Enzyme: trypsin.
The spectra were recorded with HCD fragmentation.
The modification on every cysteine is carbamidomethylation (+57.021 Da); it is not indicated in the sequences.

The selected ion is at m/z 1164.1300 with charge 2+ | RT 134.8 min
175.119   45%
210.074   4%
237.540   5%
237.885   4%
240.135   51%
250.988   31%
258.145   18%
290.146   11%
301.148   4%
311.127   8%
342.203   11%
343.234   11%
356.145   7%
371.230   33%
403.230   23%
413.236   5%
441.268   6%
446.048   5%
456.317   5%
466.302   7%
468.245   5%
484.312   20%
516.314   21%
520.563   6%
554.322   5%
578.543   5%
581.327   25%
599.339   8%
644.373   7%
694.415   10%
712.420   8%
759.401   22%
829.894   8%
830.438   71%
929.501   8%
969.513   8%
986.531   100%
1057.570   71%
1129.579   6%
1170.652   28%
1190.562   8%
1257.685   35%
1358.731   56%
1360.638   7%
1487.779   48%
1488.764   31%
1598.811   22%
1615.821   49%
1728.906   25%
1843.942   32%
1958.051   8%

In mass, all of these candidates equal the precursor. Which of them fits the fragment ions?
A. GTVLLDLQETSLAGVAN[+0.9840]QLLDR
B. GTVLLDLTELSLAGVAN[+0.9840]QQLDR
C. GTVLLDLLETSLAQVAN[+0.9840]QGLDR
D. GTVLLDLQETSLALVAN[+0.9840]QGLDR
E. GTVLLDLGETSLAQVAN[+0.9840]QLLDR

A. Number of matched b and y ions: 23 for A, 11 for B, 11 for C, 18 for D and 17 for E.

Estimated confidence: probable, 90%
Competing matches: GTVLLDLQETSLAGVANQ[+0.9840]LLDR (unlikely, 5%)
Peak labels for the first candidate: 175.12 -> y1, 240.14 -> b3-H2O, 258.15 -> b3, 290.15 -> y2, 342.20 -> internal LLD, 343.23 -> a4, 371.23 -> b4, 403.23 -> y3, 441.27 -> internal VLLD, 456.32 -> a5, 466.30 -> b5-H2O, 484.31 -> b5, 516.31 -> y4, 581.33 -> b6-H2O, 599.34 -> b6, 644.37 -> y5, 694.42 -> b7-H2O, 712.42 -> b7, 759.40 -> y6, 830.44 -> y7, 929.50 -> y8, 969.51 -> b9, 986.53 -> y9, 1057.57 -> y10, 1170.65 -> y11, 1257.69 -> y12, 1358.73 -> y13, 1487.78 -> y14, 1598.81 -> y15-NH3, 1615.82 -> y15, 1728.91 -> y16, 1843.94 -> y17